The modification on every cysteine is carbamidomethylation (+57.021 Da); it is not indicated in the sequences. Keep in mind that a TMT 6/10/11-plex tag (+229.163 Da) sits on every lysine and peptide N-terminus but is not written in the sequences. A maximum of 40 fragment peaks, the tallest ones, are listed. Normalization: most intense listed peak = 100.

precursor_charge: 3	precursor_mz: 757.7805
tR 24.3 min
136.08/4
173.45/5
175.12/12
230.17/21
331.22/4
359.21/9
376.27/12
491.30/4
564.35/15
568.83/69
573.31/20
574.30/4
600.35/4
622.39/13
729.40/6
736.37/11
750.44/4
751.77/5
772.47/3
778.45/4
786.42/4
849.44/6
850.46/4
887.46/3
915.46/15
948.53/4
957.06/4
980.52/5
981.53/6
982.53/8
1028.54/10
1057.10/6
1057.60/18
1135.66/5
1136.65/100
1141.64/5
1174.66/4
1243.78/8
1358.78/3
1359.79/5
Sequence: EAGLEGELPQGIKDK
Confidence: 90%
Alternative assignments: none
Mods: only the fixed ones
Elemental formula: C92[13C]12H174N21[15N]3O31
Error: +4.7 ppm
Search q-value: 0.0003
Order not shown by the fragments: A2-L4, P9-K13
Identified fragments:
376.27 y1+
491.30 y2+
1243.78 y7+
622.39 y7++
957.06 y14++
359.21 b1+
600.35 b4+
729.40 b5+
786.42 b6+
915.46 b7+
1028.54 b8+
948.53 b14++
331.22 a1+
887.46 a7+
751.77 p-H2O+++
230.17 whole tag

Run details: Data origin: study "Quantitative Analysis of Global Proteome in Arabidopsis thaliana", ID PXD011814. This sample is of Arabidopsis thaliana origin. The sample: material: seedling. The peptides result from digestion with trypsin. The fragmentation method was HCD, and the measurements were made on Q Exactive.